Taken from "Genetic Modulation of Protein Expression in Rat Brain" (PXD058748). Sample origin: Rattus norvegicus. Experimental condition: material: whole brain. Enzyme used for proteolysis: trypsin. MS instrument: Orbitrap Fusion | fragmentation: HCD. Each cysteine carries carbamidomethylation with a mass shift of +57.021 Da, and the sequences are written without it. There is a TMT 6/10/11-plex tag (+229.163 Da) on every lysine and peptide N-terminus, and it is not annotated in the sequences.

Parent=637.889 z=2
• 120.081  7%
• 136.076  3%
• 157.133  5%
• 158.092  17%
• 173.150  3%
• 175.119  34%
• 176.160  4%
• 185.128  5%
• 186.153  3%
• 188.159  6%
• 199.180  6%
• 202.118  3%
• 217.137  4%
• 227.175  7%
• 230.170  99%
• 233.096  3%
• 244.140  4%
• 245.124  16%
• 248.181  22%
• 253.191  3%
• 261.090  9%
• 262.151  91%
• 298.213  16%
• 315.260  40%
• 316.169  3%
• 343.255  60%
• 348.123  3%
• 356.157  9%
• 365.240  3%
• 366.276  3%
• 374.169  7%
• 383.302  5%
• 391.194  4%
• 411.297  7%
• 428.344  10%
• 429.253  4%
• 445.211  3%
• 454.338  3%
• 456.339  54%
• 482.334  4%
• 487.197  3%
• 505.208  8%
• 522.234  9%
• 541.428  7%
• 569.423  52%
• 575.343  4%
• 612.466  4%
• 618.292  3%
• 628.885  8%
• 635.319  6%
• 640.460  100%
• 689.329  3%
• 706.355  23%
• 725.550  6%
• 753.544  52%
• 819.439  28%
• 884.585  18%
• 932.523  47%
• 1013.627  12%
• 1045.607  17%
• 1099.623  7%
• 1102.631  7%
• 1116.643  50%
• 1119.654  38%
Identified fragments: 175.12 [y1+ +R]; 262.15 [y2+ +S]; 391.19 [y3+ +E]; 522.23 [y4+ +M]; 635.32 [y5+ +I]; 706.36 [y6+ +A]; 819.44 [y7+ +L]; 932.52 [y8+ +L]; 343.26 [b1+ +L]; 456.34 [b2+ +L]; 569.42 [b3+ +L]; 640.46 [b4+ +A]; 753.54 [b5+ +I]; 884.59 [b6+ +M]; 1013.63 [b7+ +E]; 158.09 [y1-NH3+]; 244.14 [y2-H2O+]; 245.12 [y2-NH3+]; 374.17 [y3-NH3+]; 505.21 [y4-NH3+]; 618.29 [y5-NH3+]; 689.33 [y6-NH3+]; 315.26 [a1+]; 428.34 [a2+]; 541.43 [a3+]; 612.47 [a4+]; 725.55 [a5+]; 628.89 [precursor-H2O++]; 157.13 [internal-LA-CO]; 185.13 [internal-LA]; 199.18 [internal-LL-CO]; 227.18 [internal-LL]; 233.10 [internal-ME-CO]; 261.09 [internal-ME]; 298.21 [internal-LLA]; 316.17 [internal-AIM]; 348.12 [internal-MES]; 411.30 [internal-LLAI]; 429.25 [internal-LAIM]; 445.21 [internal-AIME]; 230.17 [intact tag]
Peptide call: LLLAIMESR
Confidence: 0.70
Runners-up: LLLALMESR, probability 0.30
The sequence fits with Ile and with Leu.
Observed mass: 1273.763 Da